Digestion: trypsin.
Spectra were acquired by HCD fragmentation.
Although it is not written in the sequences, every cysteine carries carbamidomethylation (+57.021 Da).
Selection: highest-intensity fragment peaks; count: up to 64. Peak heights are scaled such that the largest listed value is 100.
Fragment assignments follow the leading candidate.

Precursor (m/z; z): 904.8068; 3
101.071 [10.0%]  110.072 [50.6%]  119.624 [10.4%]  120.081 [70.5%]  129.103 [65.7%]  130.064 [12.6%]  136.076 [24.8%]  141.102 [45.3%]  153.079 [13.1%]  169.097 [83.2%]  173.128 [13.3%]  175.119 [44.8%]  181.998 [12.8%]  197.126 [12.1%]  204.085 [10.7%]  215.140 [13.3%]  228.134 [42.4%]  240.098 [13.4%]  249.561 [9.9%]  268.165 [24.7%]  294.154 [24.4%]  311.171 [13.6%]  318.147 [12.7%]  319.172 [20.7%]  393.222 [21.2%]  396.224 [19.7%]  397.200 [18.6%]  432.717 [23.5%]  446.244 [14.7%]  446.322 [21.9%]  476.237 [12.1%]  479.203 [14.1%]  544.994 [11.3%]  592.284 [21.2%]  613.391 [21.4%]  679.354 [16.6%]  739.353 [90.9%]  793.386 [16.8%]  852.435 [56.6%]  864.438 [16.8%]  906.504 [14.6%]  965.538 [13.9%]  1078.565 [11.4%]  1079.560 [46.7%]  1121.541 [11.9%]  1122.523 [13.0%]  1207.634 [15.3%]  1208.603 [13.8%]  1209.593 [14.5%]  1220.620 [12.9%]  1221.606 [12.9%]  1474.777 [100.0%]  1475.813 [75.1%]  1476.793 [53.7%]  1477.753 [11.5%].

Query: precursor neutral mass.
M = (m/z − 1.00728) × 3 = 2711.399 Da.

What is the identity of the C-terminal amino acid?
Arginine, written R.

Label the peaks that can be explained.
175.119,y1
319.172,y3
479.203,y4
592.284,y5
739.353,y6
852.435,y7
1079.560,y9
1207.634,y10
1474.777,y13
294.154,b2
393.222,b3
679.354,b6
793.386,b7
397.200,b7 2+
864.438,b8
432.717,b8 2+
476.237,b9 2+
1121.541,b11-H2O
1122.523,b11-NH3
153.079,a1
141.102,int(PA-CO)
169.097,int(PA)
197.126,int(VP)
228.134,int(VQ)
268.165,int(VPA)
396.224,int(PAVQ)
101.071,Imm-Q
110.072,Imm-H
120.081,Imm-F

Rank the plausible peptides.
[Carbamyl]-HLVTGQNASSTVPAVQNLLFLCGSR
Posterior probability: 0.90

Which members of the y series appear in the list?
y1, y3, y4, y5, y6, y7, y9, y10 and y13.

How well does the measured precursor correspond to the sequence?
Referenced to the computed m/z of 904.8011, the error is +6.4 ppm.

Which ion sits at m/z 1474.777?
For m/z 1474.777, the assignment is y13: the last 13 residues (PAVQNLLFLCGSR), charge 1+.

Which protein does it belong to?
Glutamine amidotransferase-like class 1 domain-containing protein 1 (GATD1, Q8NB37), residues 195 to 219.